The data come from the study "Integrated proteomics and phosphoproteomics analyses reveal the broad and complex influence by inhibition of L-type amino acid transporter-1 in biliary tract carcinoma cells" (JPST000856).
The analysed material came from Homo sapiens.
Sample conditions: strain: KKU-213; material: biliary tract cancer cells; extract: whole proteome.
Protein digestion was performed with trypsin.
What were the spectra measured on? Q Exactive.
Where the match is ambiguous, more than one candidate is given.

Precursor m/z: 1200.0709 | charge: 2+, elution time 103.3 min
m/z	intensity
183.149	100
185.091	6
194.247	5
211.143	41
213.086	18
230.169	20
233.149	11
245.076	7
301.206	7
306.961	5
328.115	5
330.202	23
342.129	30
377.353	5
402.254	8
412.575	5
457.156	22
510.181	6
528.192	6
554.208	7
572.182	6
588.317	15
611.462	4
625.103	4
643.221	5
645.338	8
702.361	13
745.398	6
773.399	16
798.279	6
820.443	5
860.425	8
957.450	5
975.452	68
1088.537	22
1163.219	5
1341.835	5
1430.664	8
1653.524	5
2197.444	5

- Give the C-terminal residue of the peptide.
  Threonine (T)

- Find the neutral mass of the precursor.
  A neutral mass of 2398.127 Da follows from (m/z − 1.00728) × 2.

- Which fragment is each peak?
  233.15,y(2) +IT
330.20,y(3) +P
301.21,b(1) +(+229.16)-A
402.25,b(2) +T
588.32,b(4) +GE
645.34,b(5) +G
702.36,b(6) +G
773.40,b(7) +A
860.43,b(8) +S
975.45,b(9) +D
1088.54,b(10) +L
957.45,b(9)-H2O
745.40,a(7)
328.12,internal-DPD
342.13,internal-PED
457.16,internal-EDPD
528.19,internal-PDEDA
554.21,internal-PEDPD
230.17,tag ion

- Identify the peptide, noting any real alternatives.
  1) (+229.16)-ATGEGGASDLPEDPDEDAIPIT (confidence 99%)